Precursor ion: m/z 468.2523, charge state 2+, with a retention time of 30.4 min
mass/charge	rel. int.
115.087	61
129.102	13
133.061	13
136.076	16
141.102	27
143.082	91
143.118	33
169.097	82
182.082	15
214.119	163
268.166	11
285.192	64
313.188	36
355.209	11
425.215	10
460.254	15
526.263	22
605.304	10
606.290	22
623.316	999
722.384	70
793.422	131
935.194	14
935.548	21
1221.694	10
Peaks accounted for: 182.082 -> y1 +Y, 425.215 -> y3 +RS, 526.263 -> y4 +T, 623.316 -> y5 +P, 722.384 -> y6 +V, 793.422 -> y7 +A, 143.082 -> b2 +AA, 214.119 -> b3 +A, 313.188 -> b4 +V, 605.304 -> y5-H2O, 606.290 -> y5-NH3, 115.087 -> a2, 285.192 -> a4, 268.166 -> AVP internal, 355.209 -> PTR internal, 136.076 -> immonium Y
Top candidate: AAAVPTRSY
Match confidence: firm
Also possible: n/a
PTMs: none
Theoretical neutral mass: 934.4872 Da
Precursor mass error: +3.0 ppm
Share of listed intensity explained: 88%
Cleavages seen: 6 of 8
Species: Homo sapiens
Precursor neutral mass: 934.490 Da
Order taken from the database: R7-S8

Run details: Origin (species): Homo sapiens. Conditions of this sample: material: primary tumor tissue (colon); clinical group: colorectal adenocarcinoma; extract: HLA class I peptides (W6/32 immunoprecipitation). Digestion: none; peptides measured without protease treatment. The data come from Orbitrap Ascend.